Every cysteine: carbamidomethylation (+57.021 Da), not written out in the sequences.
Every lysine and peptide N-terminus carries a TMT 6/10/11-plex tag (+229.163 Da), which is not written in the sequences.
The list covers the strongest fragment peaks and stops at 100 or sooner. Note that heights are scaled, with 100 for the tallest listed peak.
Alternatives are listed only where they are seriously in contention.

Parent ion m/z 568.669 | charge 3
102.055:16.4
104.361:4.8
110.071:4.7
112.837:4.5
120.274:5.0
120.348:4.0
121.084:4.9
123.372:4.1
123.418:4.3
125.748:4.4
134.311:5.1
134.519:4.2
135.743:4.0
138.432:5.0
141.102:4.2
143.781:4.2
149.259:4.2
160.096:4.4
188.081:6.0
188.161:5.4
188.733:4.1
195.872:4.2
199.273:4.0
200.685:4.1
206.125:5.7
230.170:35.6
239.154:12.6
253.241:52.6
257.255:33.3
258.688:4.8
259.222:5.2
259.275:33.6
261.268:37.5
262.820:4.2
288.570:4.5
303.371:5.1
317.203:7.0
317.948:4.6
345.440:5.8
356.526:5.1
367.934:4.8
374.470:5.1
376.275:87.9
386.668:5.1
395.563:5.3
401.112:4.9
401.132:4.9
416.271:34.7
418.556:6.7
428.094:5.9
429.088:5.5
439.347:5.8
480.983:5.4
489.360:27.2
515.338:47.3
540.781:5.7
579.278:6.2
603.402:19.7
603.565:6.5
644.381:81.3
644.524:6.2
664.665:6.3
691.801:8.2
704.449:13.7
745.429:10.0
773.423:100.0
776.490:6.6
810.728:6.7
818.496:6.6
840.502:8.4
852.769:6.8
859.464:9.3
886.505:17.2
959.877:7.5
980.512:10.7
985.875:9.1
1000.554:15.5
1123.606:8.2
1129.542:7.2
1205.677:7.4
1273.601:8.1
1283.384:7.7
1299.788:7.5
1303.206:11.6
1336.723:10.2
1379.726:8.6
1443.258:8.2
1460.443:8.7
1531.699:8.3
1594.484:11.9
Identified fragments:
y1 376.275
y2 489.360
y3 603.402
y4 704.449
y5 818.496
b1 317.203
b2 416.271
b3 515.338
b4 644.381
b5 773.423
b6 886.505
b7 1000.554
a5 745.429
immonium E 102.055
cleaved tag 230.170
Candidate peptides:
1) SVVEELNTNIK (0.99)
Molecular formula: C69[13C]8H132N16[15N]2O24 | Explained intensity: 47% | Backbone bonds with an ion: 10 of 10 | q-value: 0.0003 | Observed mass: 1702.985 Da

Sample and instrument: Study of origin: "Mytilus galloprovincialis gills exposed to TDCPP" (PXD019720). Origin (species): Mytilus galloprovincialis. Recorded for this sample: run type: fraction series; material: gills; mixed conditions: control, solvent control (acetone) and TDCPP 10 µg/L at 7 and 28 days; extract: high pH reversed-phase peptide fraction; fraction: fraction 4. The peptides come from proteins digested with trypsin. Which instrument? LTQ Orbitrap Elite.